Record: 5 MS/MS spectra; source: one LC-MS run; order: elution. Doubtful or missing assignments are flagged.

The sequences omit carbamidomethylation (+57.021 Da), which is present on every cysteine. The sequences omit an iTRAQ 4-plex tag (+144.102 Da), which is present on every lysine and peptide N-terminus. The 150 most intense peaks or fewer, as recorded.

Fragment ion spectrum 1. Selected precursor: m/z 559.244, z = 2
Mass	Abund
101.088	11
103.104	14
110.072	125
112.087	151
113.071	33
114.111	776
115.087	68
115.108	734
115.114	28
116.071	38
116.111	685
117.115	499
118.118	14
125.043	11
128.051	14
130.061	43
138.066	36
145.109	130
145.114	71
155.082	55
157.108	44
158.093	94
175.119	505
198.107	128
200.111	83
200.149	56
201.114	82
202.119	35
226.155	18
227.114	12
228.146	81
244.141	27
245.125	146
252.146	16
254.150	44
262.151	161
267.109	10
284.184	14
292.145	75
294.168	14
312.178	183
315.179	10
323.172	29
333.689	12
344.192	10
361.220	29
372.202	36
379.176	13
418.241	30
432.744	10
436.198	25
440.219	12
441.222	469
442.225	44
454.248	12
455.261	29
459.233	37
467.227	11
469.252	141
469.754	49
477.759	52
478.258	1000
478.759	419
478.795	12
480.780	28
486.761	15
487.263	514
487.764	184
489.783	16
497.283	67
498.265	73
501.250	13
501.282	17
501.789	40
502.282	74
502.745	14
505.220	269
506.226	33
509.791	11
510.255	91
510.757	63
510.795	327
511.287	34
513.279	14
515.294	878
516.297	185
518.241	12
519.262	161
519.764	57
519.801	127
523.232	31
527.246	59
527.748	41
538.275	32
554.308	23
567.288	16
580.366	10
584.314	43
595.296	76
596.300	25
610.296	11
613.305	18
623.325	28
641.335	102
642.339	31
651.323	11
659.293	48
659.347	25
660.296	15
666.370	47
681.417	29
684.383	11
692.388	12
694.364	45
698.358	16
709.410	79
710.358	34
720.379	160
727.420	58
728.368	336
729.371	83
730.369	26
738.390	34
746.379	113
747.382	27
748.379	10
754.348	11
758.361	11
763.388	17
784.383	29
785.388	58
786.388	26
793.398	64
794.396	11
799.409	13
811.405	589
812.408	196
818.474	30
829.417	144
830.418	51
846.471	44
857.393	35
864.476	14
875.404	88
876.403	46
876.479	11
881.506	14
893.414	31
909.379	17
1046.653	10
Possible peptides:
- M[Oxidation]SGS[Phospho]PGVSR, probability 99%
Calculated mass: 1116.4757 Da; Explained intensity: 46%; Source protein: Splicing factor, suppressor of white-apricot homolog (Sfswap, Q3USH5)
Peaks accounted for: 515.294 [y5], 114.111 [reporter ion], 115.108 [reporter ion], 116.111 [reporter ion], 175.119 [y1], 117.115 [reporter ion], 728.368 [y8-98], 505.220 [b4-98], 516.297 [y5 iso1], 262.151 [y2], 112.087 [Imm-R-17], 245.125 [y2-17], 145.109 [cleaved tag], 641.335 [y7-98], 158.093 [y1-17], 510.255 [parent-98^2], 729.371 [y8-98 iso1], 292.145 [b1], 498.265 [y5-17], 497.283 [y5-18], 510.757 [parent-98^2 iso1], 527.246 [parent-64^2], 659.293 [b6-98], 254.150 [internal-PGV], 157.108 [y1-18], 584.314 [y6-98], 527.748 [parent-64^2 iso1], 372.202 [b3-64], 506.226 [b4-98 iso1], 642.339 [y7-98 iso1], 418.241 [y4], 361.220 [y3], 115.114 [reporter ion], 244.141 [y2-18], 730.369 [y8-98 iso2], 436.198 [b3], 660.296 [b6-98 iso1], 118.118 [reporter ion iso1], 379.176 [b2], 758.361 [b7-98], 344.192 [y3-17], 315.179 [b2-64]

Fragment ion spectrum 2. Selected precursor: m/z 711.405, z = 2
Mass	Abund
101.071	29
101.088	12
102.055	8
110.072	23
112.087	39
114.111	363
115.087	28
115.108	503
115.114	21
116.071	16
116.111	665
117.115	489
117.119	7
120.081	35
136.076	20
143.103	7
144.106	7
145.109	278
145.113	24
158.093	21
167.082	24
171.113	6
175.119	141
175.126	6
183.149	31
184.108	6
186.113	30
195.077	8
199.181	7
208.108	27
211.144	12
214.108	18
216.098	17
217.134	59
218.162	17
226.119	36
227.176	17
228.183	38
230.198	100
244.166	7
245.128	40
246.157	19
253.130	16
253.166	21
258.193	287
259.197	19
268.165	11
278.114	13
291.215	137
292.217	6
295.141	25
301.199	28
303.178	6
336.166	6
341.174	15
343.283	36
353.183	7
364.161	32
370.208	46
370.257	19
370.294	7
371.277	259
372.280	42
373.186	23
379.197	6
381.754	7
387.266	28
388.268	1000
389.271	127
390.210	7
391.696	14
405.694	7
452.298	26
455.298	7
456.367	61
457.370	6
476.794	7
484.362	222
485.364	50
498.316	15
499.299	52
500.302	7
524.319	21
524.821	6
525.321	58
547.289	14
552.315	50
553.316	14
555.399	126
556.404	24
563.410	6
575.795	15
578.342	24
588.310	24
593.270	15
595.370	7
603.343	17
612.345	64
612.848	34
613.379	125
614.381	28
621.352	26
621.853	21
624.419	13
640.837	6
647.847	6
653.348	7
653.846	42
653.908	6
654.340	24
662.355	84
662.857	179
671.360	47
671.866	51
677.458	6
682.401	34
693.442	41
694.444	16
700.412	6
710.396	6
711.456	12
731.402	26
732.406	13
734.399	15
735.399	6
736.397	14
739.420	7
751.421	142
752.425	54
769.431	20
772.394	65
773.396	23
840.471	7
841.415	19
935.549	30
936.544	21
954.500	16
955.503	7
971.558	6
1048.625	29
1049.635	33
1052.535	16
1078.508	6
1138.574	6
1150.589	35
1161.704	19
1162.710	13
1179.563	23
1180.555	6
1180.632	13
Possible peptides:
- LILASS[Phospho]PQPK, probability 85%
- LILAS[Phospho]SPQPK, probability 10%
These differ only in where the modification sits.
Calculated mass: 1420.7935 Da; Explained intensity: 66%; Source protein: Protein FAM193A (Fam193a, Q8CGI1)
Peaks accounted for, assuming the first: 388.268 [y2], 116.111 [reporter ion], 115.108 [reporter ion], 117.115 [reporter ion], 114.111 [reporter ion], 258.193 [b1], 145.109 [cleaved tag], 371.277 [b2], 484.362 [b3], 291.215 [y1], 389.271 [y2 iso1], 555.399 [b4], 613.379 [y4], 230.198 [a1], 456.367 [a3], 499.299 [y3-17], 485.364 [b3 iso1], 372.280 [b2 iso1], 226.119 [internal-PQ], 343.283 [a2], 682.401 [y5-98], 101.071 [Imm-Q], 614.381 [y4 iso1], 556.404 [b4 iso1], 115.114 [reporter ion], 769.431 [y6-98], 259.197 [b1 iso1], 370.257 [y2-18], 227.176 [internal-IL], 498.316 [y3-18], 624.419 [b5-18], 199.181 [internal-IL-28], 840.471 [y7-98], 117.119 [reporter ion], 500.302 [y3-17 iso1], 595.370 [y4-18], 292.217 [y1 iso1], 457.370 [a3 iso1]

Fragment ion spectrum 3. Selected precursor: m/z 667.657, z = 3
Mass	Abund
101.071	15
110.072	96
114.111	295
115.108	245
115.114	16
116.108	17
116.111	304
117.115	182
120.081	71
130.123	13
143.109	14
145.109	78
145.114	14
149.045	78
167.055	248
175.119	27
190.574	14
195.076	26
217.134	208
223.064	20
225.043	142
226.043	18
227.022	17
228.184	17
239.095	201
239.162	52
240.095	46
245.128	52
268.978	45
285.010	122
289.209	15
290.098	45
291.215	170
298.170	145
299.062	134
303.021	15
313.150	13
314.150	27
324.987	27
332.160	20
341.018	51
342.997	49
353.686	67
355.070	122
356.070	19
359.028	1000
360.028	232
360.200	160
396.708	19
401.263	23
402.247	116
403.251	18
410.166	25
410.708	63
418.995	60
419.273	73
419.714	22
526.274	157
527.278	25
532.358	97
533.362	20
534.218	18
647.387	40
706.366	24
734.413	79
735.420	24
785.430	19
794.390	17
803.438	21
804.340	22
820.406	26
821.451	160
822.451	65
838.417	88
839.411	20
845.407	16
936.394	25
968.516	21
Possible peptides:
- TNPS[Phospho]PTNPFSSDLQK, probability 95%
Calculated mass: 1999.9496 Da; Explained intensity: 43%; Source protein: Protein numb homolog (Numb, Q9QZS3)
Peaks accounted for: 116.111 [reporter ion], 114.111 [reporter ion], 115.108 [reporter ion], 117.115 [reporter ion], 291.215 [y1], 360.200 [b2], 821.451 [y6], 526.274 [b4-98], 402.247 [y2-17], 532.358 [y3], 838.417 [b7-98], 734.413 [y5], 145.109 [cleaved tag], 419.273 [y2], 120.081 [Imm-F], 822.451 [y6 iso1], 290.098 [internal-SSD], 647.387 [y4], 314.150 [internal-PFS-18], 936.394 [b7], 527.278 [b4-98 iso1], 735.420 [y5 iso1], 401.263 [y2-18], 804.340 [b6-18], 968.516 [y7], 803.438 [y6-18], 332.160 [internal-PFS], 533.362 [y3 iso1], 534.218 [internal-PFSSD], 403.251 [y2-17 iso1], 116.108 [reporter ion], 115.114 [reporter ion], 101.071 [Imm-Q], 313.150 [internal-PTN]

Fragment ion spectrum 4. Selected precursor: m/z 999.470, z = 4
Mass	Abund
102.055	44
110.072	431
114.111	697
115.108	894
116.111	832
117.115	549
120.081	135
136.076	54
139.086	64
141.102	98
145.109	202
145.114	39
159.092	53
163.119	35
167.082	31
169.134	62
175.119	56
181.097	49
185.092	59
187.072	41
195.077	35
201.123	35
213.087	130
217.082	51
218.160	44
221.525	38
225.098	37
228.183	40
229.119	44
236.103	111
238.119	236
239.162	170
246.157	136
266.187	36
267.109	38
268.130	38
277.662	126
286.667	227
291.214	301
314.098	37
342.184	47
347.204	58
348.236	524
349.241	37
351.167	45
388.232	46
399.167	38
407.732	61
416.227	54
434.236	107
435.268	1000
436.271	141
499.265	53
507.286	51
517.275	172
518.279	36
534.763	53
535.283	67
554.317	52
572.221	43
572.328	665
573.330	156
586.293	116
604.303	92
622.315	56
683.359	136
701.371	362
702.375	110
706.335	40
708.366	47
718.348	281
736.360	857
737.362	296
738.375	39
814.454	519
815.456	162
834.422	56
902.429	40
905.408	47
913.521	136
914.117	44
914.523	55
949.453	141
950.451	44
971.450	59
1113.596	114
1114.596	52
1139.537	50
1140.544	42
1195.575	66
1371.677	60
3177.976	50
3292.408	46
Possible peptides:
- TTSTSNPSS[Phospho]PAPDWYKDFVTDTDAEVLEHSGK, probability 75%
- TTSTSNPS[Phospho]SPAPDWYKDFVTDTDAEVLEHSGK, probability 10%
These differ only in where the modification sits.
Source protein: Transcriptional regulator ATRX (Atrx, Q61687)
Peaks accounted for, assuming the first: 435.268 [y3], 115.108 [reporter ion], 736.360 [b6], 116.111 [reporter ion], 114.111 [reporter ion], 572.328 [y4], 117.115 [reporter ion], 348.236 [y2], 814.454 [y6], 110.072 [Imm-H], 701.371 [y5], 291.214 [y1], 737.362 [b6 iso1], 718.348 [b6-18], 286.667 [y4^2], 145.109 [cleaved tag], 517.275 [b4-18], 815.456 [y6 iso1], 573.330 [y4 iso1], 436.271 [internal-YK], 949.453 [internal-PDWYKD], 683.359 [y5-18], 246.157 [b1], 913.521 [y7], 120.081 [Imm-F], 213.087 [internal-PD], 277.662 [y4-18^2], 1113.596 [y9], 702.375 [y5 iso1], 434.236 [b3], 604.303 [b5-18], 535.283 [b4], 407.732 [y6^2], 185.092 [internal-PS], 347.204 [b2], 834.422 [internal-PDWYK], 622.315 [b5], 914.523 [y7 iso1], 136.076 [Imm-Y], 416.227 [b3-18], 159.092 [Imm-W], 1114.596 [y9 iso1], 554.317 [y4-18], 217.082 [internal-TD], 507.286 [a4], 342.184 [y5-18^2], 708.366 [a6], 388.232 [internal-KD], 218.160 [a1], 914.117 [y21^3], 950.451 [internal-PDWYKD iso1], 229.119 [internal-EV], 102.055 [Imm-E], 187.072 [internal-DA], 902.429 [b8-18], 399.167 [internal-PDW], 267.109 [internal-EH], 225.098 [internal-HS], 349.241 [y2 iso1], 518.279 [b4-18 iso1], 201.123 [internal-VT], 167.082 [internal-PS-18]

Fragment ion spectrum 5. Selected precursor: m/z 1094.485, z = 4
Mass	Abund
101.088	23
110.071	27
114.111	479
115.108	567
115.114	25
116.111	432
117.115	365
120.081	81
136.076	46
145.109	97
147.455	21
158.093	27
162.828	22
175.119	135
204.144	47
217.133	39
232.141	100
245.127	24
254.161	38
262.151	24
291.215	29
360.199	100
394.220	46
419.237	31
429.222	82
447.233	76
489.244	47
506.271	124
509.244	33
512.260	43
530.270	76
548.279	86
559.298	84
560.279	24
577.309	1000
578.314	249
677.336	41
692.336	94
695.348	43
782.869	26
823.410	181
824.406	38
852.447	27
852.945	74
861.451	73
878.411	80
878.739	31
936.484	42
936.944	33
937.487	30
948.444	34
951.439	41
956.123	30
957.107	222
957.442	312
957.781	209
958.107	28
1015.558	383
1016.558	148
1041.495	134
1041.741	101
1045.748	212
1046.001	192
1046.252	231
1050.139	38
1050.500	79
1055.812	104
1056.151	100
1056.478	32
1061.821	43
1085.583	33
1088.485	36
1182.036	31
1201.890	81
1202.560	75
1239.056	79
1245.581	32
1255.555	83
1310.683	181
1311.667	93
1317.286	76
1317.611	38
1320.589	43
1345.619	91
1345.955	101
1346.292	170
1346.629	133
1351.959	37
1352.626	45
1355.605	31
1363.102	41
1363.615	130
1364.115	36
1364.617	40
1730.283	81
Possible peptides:
- SQSTFQLYSEAEREAS[Phospho]WSEDRPGTPES[Phospho]PLLDAPFSR, probability 25%
- SQSTFQLYSEAEREASWS[Phospho]EDRPGTPES[Phospho]PLLDAPFSR, probability 20%
- SQSTFQLYS[Phospho]EAEREASWSEDRPGTPES[Phospho]PLLDAPFSR, probability 15%
- SQSTFQLY[Phospho]SEAEREASWSEDRPGTPES[Phospho]PLLDAPFSR, probability 10%
These differ only in where the modification sits.
Peaks accounted for, assuming the first: 577.309 [y5], 115.108 [reporter ion], 114.111 [reporter ion], 116.111 [reporter ion], 1015.558 [y9], 117.115 [reporter ion], 578.314 [y5 iso1], 1310.683 [y12-98], 823.410 [b6], 1016.558 [y9 iso1], 175.119 [y1], 506.271 [y4], 232.141 [b1], 360.199 [b2], 145.109 [cleaved tag], 692.336 [y6], 548.279 [b4], 559.298 [y5-18], 429.222 [b3-18], 120.081 [Imm-F], 1239.056 [y22-98^2], 530.270 [b4-18], 447.233 [b3], 861.451 [y16-98^2], 204.144 [a1], 489.244 [y4-17], 136.076 [Imm-Y], 695.348 [b5], 936.484 [b7], 677.336 [b5-18], 254.161 [internal-RP], 824.406 [b6 iso1], 419.237 [a3], 937.487 [b7 iso1], 158.093 [y1-17], 115.114 [reporter ion], 560.279 [y5-17], 245.127 [y2-17], 262.151 [y2]

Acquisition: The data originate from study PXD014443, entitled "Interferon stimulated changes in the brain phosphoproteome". Species of origin: Mus musculus. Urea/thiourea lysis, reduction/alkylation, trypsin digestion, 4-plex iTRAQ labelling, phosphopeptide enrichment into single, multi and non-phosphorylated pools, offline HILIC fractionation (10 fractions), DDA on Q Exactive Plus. The sample: material: primary astrocytes; extract: singly phosphorylated peptides; fraction: 2. Proteins were digested with trypsin.